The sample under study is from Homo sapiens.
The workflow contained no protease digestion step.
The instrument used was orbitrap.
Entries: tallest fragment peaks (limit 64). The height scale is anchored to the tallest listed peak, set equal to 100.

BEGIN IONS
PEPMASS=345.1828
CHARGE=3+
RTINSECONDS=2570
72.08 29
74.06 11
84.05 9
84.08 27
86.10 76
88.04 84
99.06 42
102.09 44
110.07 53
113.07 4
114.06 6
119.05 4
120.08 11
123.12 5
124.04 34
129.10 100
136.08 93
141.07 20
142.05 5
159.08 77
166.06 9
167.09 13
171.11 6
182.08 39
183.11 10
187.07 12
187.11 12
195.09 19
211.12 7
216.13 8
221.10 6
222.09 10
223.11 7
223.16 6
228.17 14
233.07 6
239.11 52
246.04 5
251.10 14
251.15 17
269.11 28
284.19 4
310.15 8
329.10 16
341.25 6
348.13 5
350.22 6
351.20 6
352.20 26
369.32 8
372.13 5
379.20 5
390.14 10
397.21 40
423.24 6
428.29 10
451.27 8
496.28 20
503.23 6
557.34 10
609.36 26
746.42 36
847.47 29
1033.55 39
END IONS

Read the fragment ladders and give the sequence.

Taking the precursor at m/z 345.1828 with its charge of 3+, we get a neutral mass of 1032.527 Da.

The y ions, taken from the C-terminus, build up from water plus a proton (19.018):
y1 182.08: +163.06 = Y
y2 269.11: +87.03 = S
y3 397.21: +128.10 = K
y4 496.28: +99.07 = V
y5 609.36: +113.08 = L/I
y6 746.42: +137.06 = H
y7 847.47: +101.05 = T
Delta (MH+ - last y): 186.06 = possibly W, or A + D, or E + G (order not shown)

The steps fix {186.06}THLVKSY, where a mass stands for residues that they leave open. L is written for L/I.

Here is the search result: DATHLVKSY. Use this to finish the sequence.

- DA: calculated 186.064, observed 186.06
Total: 1032.524 Da calculated, 1032.527 Da from the precursor.

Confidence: 0.99
Peak annotations:
136.08 immonium Y
88.04 a1
159.08 a2
86.10 immonium L/I
110.07 immonium H
239.11 internal TH
397.21 y3
182.08 y1
746.42 y6
847.47 y7
269.11 y2
84.08 immonium K-17
609.36 y5
352.20 internal THL
496.28 y4
251.15 internal HL
228.17 internal VK
251.10 y2-18
187.07 b2
74.06 immonium T
428.29 internal LVKS
216.13 internal KS
451.27 internal THLV
310.15 internal ATH
211.12 internal TH-28
423.24 internal ATHL
223.16 internal HL-28
350.22 internal HLV
221.10 internal TH-18
341.25 internal LVK
379.20 y3-18